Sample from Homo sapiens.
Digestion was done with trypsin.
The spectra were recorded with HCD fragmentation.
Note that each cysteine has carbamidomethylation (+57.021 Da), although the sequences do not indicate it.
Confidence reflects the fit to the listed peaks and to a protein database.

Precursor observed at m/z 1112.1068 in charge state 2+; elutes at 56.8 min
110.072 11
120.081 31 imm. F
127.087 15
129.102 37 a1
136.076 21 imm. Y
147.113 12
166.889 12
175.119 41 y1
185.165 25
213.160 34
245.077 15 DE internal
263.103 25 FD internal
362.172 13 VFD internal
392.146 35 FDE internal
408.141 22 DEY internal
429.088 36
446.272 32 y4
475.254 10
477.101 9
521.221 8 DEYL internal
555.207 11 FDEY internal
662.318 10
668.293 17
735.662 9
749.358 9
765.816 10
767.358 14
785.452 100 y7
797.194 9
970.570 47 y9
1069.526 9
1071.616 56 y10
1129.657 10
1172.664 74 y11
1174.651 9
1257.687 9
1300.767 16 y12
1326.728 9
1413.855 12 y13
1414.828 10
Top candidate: [Carbamyl]-LVFDEYLKTTGKPIEASIR
Est. probability: 0.50
Close rivals: LVFDEYLK[Carbamyl]TTGKPIEASIR 0.40
Same sequence; the site is what is uncertain.
From protein: Annexin A6 (ANXA6, P08133); Organism: Homo sapiens; Precursor neutral mass: 2222.199 Da